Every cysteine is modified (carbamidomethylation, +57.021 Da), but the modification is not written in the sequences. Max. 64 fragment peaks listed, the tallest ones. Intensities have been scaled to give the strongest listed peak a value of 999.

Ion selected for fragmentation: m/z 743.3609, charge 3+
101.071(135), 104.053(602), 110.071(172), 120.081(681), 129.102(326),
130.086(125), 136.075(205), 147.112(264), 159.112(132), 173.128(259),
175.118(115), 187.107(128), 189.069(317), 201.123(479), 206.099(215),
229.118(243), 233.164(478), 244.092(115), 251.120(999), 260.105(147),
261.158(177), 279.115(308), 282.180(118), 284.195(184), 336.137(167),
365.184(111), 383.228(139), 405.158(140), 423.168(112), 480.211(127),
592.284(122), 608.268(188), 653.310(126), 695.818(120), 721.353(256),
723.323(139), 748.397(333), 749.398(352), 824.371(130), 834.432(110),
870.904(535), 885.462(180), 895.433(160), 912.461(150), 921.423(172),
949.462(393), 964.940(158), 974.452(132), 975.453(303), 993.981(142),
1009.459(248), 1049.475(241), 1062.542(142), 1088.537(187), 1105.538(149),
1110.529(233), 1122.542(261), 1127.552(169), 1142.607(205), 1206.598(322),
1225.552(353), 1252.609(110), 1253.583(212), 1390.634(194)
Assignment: VSLSTPEDFFTAVDKQDSNK (confidence 0.90)
Molecular formula: C97H150N24O36
Theoretical neutral mass: 2227.0645 Da
Precursor error: -1.6 ppm
Matched intensity: 23%
Protein: alpha-mannosidase (LOC116306334, A0A6P8J3R6)
Residues: 491-510
Peaks accounted for:
147.112	y1+ +K
261.158	y2+ +N
1105.538	y10+
1252.609	y11+ +F
870.904	y15++
921.423	y16++ +T
964.940	y17++ +S
187.107	b2+ +VS
129.102	y1-H2O+
130.086	y1-NH3+
282.180	b3-H2O+
975.453	b18-H2O++
159.112	a2+
101.071	imm. Q
120.081	imm. F

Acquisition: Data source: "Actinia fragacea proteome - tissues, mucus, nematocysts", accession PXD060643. The specimen is from Actinia fragacea. Sample conditions: material: nematocysts; extract: SDT buffer protein extract, trypsin digest. The proteins underwent trypsin digestion. Spectra were acquired on Q Exactive HF.